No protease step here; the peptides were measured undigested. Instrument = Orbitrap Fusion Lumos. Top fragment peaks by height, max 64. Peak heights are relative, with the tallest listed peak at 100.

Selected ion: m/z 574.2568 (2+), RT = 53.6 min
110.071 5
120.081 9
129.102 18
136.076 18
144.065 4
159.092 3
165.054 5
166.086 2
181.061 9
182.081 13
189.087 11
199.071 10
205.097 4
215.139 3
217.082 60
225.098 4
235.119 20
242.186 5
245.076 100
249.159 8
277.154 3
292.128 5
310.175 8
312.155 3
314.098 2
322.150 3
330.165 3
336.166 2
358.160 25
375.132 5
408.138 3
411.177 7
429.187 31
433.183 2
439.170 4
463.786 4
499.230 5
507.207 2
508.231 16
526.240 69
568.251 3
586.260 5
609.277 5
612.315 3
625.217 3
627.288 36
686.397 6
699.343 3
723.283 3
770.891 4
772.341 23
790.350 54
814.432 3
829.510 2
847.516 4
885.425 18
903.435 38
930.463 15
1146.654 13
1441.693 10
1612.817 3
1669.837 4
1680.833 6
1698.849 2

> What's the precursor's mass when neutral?
A neutral mass of 1146.499 Da follows from (m/z − 1.00728) × 2.

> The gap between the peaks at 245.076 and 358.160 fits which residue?
Delta = 113.084; match: leucine or isoleucine (L/I) (residue mass 113.084).

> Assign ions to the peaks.
245.076 [b2] | 526.240 [y4] | 217.082 [a2] | 790.350 [y6] | 903.435 [y7] | 627.288 [y5] | 429.187 [y3] | 358.160 [b3] | 772.341 [y6-18] | 235.119 [int PH] | 885.425 [y7-18] | 136.076 [immonium Y] | 508.231 [y4-18] | 249.159 [int LY-28] | 411.177 [y3-18] | 499.230 [int YTPH] | 609.277 [y5-18] | 292.128 [y2] | 110.071 [immonium H] | 225.098 [int HS] | 205.097 [y1] | 322.150 [int PHS] | 159.092 [immonium W] | 330.165 [a3] | 277.154 [int LY] | 336.166 [int TPH]

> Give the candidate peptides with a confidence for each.
DELYTPHSW (99%)